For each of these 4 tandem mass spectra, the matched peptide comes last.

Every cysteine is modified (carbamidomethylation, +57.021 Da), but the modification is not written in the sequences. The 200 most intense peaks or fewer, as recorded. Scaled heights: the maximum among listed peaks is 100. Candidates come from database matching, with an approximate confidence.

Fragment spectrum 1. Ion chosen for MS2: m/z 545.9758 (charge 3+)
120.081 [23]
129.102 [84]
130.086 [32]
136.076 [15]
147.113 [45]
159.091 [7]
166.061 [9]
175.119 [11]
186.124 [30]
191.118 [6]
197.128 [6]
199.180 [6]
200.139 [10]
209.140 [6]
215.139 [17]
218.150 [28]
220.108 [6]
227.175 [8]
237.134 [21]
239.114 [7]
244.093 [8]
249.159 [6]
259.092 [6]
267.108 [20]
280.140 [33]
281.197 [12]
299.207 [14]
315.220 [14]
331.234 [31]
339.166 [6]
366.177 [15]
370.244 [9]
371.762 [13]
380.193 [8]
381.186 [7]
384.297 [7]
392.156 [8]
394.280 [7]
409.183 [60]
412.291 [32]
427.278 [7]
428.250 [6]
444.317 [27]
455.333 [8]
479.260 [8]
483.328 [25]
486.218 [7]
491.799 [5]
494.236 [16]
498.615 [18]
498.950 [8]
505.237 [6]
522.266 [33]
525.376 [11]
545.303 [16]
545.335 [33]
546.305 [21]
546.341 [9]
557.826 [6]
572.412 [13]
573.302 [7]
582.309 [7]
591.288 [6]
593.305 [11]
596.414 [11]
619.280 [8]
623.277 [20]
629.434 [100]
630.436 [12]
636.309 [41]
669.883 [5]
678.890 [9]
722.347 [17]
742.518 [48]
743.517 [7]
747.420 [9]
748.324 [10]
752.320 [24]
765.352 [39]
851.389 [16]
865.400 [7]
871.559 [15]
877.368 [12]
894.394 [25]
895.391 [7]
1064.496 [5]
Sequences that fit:
1) (+43.01)-VHELNEEIGKLLAK | 0.99
Marked peaks:
129.10	y1-H2O
130.09	y1-NH3
147.11	y1
186.12	GK internal
199.18	LL-CO internal
200.14	y2-H2O
218.15	y2
227.18	LL internal
239.11	HE-CO internal
244.09	NE internal
259.09	EE internal
267.11	HE internal
280.14	b2
299.21	IGK internal
315.22	y6²⁺
331.23	y3
371.76	y7²⁺
380.19	HEL internal
381.19	a3
409.18	b3
412.29	IGKL internal
427.28	y8-H2O²⁺
428.25	EIGK internal
444.32	y4
486.22	ELNE internal
491.80	y9-H2O²⁺
494.24	HELN internal
498.62	y13³⁺
498.95	y13³⁺+i
522.27	b4
557.83	y10²⁺
572.41	y5
619.28	b5-NH3
629.43	y6
630.44	y6+i
636.31	b5
669.88	y12-H2O²⁺
678.89	y12²⁺
742.52	y7
743.52	y7+i
747.42	y13²⁺
748.32	b6-NH3
765.35	b6
871.56	y8
877.37	b7-NH3
894.39	b7
895.39	b7+i
1064.50	b9

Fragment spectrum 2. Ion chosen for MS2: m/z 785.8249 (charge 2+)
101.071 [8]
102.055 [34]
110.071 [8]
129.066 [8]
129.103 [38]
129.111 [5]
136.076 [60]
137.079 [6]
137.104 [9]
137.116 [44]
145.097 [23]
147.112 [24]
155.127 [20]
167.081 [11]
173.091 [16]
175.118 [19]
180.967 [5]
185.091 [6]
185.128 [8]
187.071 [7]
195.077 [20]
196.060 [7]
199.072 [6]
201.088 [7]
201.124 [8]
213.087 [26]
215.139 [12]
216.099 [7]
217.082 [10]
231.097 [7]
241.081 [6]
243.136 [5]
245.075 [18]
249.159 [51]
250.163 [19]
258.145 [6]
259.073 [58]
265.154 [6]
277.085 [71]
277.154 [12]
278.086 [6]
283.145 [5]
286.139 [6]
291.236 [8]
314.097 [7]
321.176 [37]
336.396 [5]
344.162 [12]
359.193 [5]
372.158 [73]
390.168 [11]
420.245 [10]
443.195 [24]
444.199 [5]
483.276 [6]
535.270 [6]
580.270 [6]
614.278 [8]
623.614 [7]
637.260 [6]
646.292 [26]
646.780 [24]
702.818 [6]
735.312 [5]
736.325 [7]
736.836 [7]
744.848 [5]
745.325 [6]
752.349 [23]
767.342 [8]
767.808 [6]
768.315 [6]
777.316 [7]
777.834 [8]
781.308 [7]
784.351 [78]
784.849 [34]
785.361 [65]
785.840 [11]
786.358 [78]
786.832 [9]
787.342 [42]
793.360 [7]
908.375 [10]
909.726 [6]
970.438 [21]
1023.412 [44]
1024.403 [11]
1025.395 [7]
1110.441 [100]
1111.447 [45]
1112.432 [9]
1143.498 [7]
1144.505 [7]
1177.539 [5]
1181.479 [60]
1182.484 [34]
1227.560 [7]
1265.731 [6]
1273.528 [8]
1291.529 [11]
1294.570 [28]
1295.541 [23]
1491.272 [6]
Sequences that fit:
1) EM(+15.99)LASDDEEDVSSK | 0.99
Marked peaks:
102.06	a1
129.10	y1-H2O
147.11	y1
185.13	LA internal
213.09	b2-CH4SO
217.08	DE-CO internal
245.08	DE internal
259.07	b2-H2O
277.09	b2
278.09	b2+i
321.18	y3
372.16	b3-H2O
390.17	b3
420.25	y4
443.20	b4-H2O
444.20	b4-H2O+i
535.27	y5
777.32	precursor-NH3²⁺
793.36	y7
908.38	y8
1023.41	y9
1110.44	y10
1111.45	y10+i
1181.48	y11
1182.48	y11+i
1294.57	y12

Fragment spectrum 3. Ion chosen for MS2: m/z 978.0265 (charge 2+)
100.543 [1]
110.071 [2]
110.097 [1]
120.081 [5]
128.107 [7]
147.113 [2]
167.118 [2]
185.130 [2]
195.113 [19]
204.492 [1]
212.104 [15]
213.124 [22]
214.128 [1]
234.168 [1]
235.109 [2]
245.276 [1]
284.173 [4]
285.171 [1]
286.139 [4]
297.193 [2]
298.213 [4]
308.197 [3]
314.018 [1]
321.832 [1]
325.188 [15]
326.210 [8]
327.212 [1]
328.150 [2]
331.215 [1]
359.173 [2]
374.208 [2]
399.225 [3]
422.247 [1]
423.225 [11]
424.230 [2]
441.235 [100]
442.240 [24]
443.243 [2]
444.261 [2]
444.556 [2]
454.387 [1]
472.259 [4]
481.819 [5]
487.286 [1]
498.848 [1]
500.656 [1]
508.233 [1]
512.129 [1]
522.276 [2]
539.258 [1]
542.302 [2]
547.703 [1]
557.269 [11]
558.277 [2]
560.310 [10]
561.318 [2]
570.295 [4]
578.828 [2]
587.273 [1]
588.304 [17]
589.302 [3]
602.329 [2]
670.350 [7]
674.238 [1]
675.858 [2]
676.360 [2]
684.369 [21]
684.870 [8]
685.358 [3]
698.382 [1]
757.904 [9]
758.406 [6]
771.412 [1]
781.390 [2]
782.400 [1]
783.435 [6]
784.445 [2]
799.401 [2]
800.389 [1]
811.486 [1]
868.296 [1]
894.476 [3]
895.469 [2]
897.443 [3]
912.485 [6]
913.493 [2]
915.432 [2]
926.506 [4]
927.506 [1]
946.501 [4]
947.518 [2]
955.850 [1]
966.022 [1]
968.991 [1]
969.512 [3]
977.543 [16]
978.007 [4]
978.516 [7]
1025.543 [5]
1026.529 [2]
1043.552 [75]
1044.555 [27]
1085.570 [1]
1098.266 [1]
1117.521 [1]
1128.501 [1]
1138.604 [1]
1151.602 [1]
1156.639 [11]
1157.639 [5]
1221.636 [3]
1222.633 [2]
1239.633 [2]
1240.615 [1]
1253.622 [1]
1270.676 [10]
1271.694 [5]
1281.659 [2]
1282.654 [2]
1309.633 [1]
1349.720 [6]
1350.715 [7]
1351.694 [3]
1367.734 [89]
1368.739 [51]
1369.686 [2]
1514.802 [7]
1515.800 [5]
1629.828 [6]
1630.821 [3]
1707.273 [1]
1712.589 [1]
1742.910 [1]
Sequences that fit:
1) (+42.01)-LGLDFPNLPYLIDGTHK | 0.99
Marked peaks:
110.07	imm H
120.08	imm F
128.11	a1
147.11	y1
185.13	a2
195.11	b2-H2O
212.10	PN internal
213.12	b2
214.13	b2+i
284.17	y2
286.14	GLD internal
298.21	a3
308.20	b3-H2O
325.19	PNL internal
326.21	b3
327.21	b3+i
359.17	FPN internal
374.21	LPY internal
399.23	LIDG internal
423.23	b4-H2O
424.23	y4-H2O
441.24	b4
442.24	b4+i
443.24	b4+2i
472.26	FPNL internal
522.28	y9²⁺
539.26	y5-H2O
557.27	y5
558.28	y5+i
560.31	a5
561.32	a5+i
570.30	b5-H2O
578.83	y10²⁺
588.30	b5
589.30	b5+i
670.35	y6
675.86	y12-NH3²⁺
676.36	y12-NH3²⁺+i
684.37	y12²⁺
684.87	y12²⁺+i
685.36	b6
757.90	y13²⁺
758.41	y13²⁺+i
781.39	b7-H2O
782.40	b7-H2O+i
783.44	y7
784.45	y7+i
799.40	b7
894.48	b8-H2O
912.49	b8
913.49	b8+i
946.50	y8
969.51	precursor-NH3²⁺
1025.54	y9-H2O
1026.53	y9-NH3
1043.55	y9
1044.56	y9+i
1156.64	y10
1157.64	y10+i
1270.68	y11
1349.72	y12-H2O
1350.72	y12-NH3
1367.73	y12
1368.74	y12+i
1514.80	y13
1515.80	y13+i
1629.83	y14
1630.82	y14+i
1742.91	y15

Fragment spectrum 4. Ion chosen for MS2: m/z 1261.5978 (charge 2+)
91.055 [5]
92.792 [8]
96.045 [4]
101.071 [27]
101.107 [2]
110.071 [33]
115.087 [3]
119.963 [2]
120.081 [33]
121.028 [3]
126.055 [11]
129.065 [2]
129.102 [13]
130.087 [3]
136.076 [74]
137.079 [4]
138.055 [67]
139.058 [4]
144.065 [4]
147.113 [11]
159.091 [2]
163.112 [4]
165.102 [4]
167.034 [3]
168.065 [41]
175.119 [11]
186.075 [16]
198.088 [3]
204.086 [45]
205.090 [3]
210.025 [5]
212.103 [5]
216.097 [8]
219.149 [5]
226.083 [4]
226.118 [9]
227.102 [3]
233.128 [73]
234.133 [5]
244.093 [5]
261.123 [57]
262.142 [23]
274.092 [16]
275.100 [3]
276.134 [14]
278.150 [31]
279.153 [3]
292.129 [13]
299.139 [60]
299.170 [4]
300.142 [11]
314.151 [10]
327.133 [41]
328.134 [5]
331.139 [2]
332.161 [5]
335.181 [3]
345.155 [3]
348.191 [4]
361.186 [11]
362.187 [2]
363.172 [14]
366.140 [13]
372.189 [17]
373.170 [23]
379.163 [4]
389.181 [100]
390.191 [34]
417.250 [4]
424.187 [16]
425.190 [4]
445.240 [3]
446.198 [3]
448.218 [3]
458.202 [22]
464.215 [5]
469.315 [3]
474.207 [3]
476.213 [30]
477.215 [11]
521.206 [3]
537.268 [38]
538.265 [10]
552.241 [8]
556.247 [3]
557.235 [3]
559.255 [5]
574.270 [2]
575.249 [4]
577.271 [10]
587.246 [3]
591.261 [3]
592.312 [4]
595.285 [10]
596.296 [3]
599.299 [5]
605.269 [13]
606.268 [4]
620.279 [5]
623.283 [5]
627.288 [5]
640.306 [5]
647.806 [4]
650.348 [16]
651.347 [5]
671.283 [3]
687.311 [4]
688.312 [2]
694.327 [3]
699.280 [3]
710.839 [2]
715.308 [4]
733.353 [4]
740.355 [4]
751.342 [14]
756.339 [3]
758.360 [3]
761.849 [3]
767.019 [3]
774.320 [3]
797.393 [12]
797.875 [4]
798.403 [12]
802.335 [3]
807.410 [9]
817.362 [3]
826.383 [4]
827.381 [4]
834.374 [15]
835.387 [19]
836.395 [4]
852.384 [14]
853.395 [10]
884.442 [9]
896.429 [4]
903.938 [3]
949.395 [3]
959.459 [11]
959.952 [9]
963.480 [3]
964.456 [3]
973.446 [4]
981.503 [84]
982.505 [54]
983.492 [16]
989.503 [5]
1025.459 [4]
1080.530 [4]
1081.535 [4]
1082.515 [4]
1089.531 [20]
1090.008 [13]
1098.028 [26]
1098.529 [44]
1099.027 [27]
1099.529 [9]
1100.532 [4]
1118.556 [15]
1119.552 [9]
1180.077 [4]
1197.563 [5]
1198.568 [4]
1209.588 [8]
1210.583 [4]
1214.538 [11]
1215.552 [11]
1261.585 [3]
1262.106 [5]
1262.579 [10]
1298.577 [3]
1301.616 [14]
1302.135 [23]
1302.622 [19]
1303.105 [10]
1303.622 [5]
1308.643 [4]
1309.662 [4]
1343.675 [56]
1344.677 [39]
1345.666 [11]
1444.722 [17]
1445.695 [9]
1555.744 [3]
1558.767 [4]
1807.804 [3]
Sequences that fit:
1) YYPYQSFQTPQHPSFLFQDK picked at isotope +1 | 0.90
Marked peaks:
101.07	imm Q
101.11	imm K
110.07	imm H
120.08	imm F
129.10	y1-H2O
130.09	y1-NH3
136.08	imm Y
137.08	imm Y+i
147.11	y1
262.14	y2
299.14	a2
300.14	a2+i
314.15	PSF-H2O internal
327.13	b2
328.13	b2+i
332.16	PSF internal
348.19	SFL internal
372.19	y3-H2O
373.17	y3-NH3
379.16	YQS internal
389.18	PYQ internal
424.19	b3
425.19	b3+i
464.22	SFQT internal
476.21	PYQS internal
477.22	PYQS internal+i
537.27	y4
552.24	YPYQ internal
559.26	a4
587.25	b4
592.31	PSFLF internal
623.28	PYQSF internal
650.35	y5
651.35	y5+i
687.31	a5
688.31	a5+i
694.33	PQHPSF internal
715.31	b5
751.34	PYQSFQ internal
761.85	b12-H2O²⁺
802.34	b6
884.44	y7
903.94	y15²⁺
959.46	y16-NH3²⁺
981.50	y8
982.51	y8+i
1098.03	y18²⁺
1098.53	y18²⁺+i
1099.03	y18²⁺+2i
1099.53	y18²⁺+3i
1118.56	y9
1119.55	y9+i
1343.68	y11
1344.68	y11+i
1444.72	y12
1555.74	y13-NH3

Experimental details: Sample species: Homo sapiens. enzyme=trypsin. Dissociation method: HCD.